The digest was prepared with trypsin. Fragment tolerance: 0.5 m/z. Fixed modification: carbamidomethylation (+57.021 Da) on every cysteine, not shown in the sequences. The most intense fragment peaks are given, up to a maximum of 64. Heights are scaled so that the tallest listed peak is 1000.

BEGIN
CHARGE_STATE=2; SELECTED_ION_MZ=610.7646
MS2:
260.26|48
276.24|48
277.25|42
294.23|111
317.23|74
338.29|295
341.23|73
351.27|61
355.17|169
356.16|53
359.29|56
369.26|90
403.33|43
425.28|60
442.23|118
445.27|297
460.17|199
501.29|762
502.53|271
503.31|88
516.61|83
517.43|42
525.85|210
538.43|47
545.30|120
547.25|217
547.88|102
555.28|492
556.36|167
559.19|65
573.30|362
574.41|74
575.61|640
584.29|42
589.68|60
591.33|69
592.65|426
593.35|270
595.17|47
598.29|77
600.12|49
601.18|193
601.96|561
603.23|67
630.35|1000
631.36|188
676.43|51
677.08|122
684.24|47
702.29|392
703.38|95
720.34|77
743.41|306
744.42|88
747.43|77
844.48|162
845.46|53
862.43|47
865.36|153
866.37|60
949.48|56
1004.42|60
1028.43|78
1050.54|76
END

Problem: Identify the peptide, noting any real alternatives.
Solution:
  ESCTLEYYR, probability 0.99

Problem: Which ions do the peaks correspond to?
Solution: 338.29 = y2 +YR, 501.29 = y3 +Y, 630.35 = y4 +E, 743.41 = y5 +L, 844.48 = y6 +T, 1004.42 = y7 +C, 591.33 = b5, 720.34 = b6 +E, 359.29 = b3-H2O, 460.17 = b4-H2O, 573.30 = b5-H2O, 702.29 = b6-H2O, 865.36 = b7-H2O, 1028.43 = b8-H2O, 601.96 = precursor-H2O++, 574.41 = b5-H2O M+1, 631.36 = y4 M+1, 703.38 = b6-H2O M+1, 744.42 = y5 M+1, 845.46 = y6 M+1, 866.37 = b7-H2O M+1

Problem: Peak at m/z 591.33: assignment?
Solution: The peak at m/z 591.33 comes from b5, that is, the first 5 residues (ESCTL), charge 1+.

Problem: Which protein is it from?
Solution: Protein tweety homolog (A0A8W8MD49), residues 457 to 465; it is shared, with other genes numbering 2.